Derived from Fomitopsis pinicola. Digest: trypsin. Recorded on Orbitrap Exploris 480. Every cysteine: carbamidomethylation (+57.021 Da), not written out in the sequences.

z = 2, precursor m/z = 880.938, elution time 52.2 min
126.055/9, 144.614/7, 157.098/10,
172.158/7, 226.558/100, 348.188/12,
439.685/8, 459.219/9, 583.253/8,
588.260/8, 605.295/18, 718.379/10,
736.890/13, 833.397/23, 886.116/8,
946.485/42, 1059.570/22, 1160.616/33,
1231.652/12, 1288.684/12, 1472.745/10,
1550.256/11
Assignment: GSSGPSGATIIDIEQNSK, 0.99
Mods: none
Monoisotopic mass: 1759.8588 Da
Intensity explained: 59%
Observed mass: 1759.861 Da
Stretches of unproven order: G1-G4, P5-S6, E14-Q15, N16-K18
Labelled peaks: [(348.188, "y3"), (459.219, "y4-NH3"), (583.253, "b8-H2O"), (588.260, "y5-NH3"), (605.295, "y5"), (718.379, "y6"), (736.890, "y14(2+)"), (833.397, "y7"), (946.485, "y8"), (1059.570, "y9"), (1160.616, "y10"), (1231.652, "y11"), (1288.684, "y12"), (1472.745, "y14")]